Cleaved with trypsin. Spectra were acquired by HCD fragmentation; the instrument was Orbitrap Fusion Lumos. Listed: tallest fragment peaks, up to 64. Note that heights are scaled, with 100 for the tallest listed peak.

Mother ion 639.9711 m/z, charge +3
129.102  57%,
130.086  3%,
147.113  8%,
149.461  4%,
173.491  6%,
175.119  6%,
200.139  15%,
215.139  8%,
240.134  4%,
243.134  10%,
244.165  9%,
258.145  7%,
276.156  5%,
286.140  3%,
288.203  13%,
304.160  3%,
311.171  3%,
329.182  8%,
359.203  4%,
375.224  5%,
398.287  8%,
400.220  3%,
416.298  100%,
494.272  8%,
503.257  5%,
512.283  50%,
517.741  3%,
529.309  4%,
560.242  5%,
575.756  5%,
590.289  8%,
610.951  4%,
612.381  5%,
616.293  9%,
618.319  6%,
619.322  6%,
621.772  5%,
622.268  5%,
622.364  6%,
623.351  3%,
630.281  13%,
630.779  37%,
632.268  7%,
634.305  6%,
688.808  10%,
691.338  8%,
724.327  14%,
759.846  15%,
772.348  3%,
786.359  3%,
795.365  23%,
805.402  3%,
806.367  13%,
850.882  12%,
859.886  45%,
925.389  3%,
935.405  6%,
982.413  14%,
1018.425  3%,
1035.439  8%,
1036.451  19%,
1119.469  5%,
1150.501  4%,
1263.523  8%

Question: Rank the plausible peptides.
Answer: AKEAAALGSHGSC[Carbamidomethyl]SSEVEK
Posterior probability: 99%

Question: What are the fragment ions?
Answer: {"129.102": "y1-H2O", "130.086": "y1-NH3", "147.113": "y1", "200.139": "b2", "258.145": "y2-H2O", "276.156": "y2", "311.171": "b3-H2O", "329.182": "b3", "375.224": "y3", "400.220": "b4", "560.242": "y10++", "616.293": "y18+++", "632.268": "y12++", "688.808": "y13++", "724.327": "y14++", "759.846": "y15++", "772.348": "b16++", "786.359": "y16-H2O++", "795.365": "y16++", "850.882": "y17-H2O++", "859.886": "y17++", "925.389": "y8", "982.413": "y9", "1119.469": "y10", "1263.523": "y12"}